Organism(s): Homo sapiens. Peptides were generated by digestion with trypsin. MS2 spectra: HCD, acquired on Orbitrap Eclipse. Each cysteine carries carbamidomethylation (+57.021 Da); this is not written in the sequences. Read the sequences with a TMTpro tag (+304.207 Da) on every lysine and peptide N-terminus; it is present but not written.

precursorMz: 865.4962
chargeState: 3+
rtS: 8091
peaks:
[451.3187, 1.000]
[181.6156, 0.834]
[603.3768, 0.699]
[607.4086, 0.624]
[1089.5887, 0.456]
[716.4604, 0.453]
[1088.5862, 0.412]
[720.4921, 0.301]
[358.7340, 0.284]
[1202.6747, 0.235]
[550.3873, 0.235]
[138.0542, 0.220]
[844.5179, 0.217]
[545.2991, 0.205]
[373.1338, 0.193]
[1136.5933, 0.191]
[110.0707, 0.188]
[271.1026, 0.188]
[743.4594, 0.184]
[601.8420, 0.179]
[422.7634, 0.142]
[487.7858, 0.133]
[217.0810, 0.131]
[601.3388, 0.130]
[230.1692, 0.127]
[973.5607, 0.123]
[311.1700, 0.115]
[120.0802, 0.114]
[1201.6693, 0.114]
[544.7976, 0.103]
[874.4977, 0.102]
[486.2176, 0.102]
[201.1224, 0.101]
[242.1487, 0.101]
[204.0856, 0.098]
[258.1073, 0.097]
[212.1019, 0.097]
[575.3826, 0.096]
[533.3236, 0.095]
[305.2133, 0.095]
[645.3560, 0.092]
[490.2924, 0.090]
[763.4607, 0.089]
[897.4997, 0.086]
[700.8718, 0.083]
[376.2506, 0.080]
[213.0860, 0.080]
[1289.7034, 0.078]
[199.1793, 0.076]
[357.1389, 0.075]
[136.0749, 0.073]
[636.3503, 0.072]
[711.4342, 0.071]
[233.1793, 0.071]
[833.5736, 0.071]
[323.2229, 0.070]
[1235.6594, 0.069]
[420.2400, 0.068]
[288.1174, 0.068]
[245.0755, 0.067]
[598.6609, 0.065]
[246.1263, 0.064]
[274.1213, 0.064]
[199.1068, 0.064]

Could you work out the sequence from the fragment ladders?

Neutral precursor mass: 2593.467 Da, from m/z 865.4962 at charge 3+.

y fragments, read from the C-terminus, starting with one water and one proton (19.018):
y1 451.3187: +432.3009 = K(+304.21)
y2 550.3873: +99.0686 = V
y3 607.4086: +57.0213 = G
y4 720.4921: +113.0835 = L/I
y5 833.5736: +113.0815 = L/I
What is left from the last y ion to MH+: 1760.90 = a gap that this step does not resolve

Starting from a proton (1.007), the b series reads from the N-terminus:
b1 376.2506: +375.2433 = A with the terminal +304.21
b? 490.2924: +114.0418 = a mass that would fit N, or G + G
b? 603.3768: +113.0844 = L/I
b? 716.4604: +113.0836 = L/I
b? 844.5179: +128.0575 = Q
b? 973.5607: +129.0428 = E
b? 1088.5862: +115.0255 = D
b? 1201.6693: +113.0831 = L/I

Between the cleavages of b 1201.6693 and y 833.5736, by the precursor mass: 560.24 = a gap that this step does not resolve

The steps fix A[gap 114.0418]LLQEDL[gap 560.24]LLGVK, where a mass stands for residues that they leave open. Any L could be I.

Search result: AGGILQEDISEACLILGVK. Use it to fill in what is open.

The gap of 114.0418 is GG, calculated 114.043.
The gap of 560.24 is SEAC(+57.02)L, calculated 560.226.
Calculated mass 2593.465 Da; observed 2593.467 Da.

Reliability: secure, 99%
Peak identities: 451.32 is y1; 550.39 is y2; 607.41 is y3; 720.49 is y4; 833.57 is y5; 376.25 is b1; 490.29 is b3; 603.38 is b4; 716.46 is b5; 844.52 is b6; 973.56 is b7; 1088.59 is b8; 1201.67 is b9; 575.38 is a4; 288.12 is int SEA; 373.13 is int QED; 486.22 is int LQED; 305.21 is tag ion; 1089.59 is b8 M+1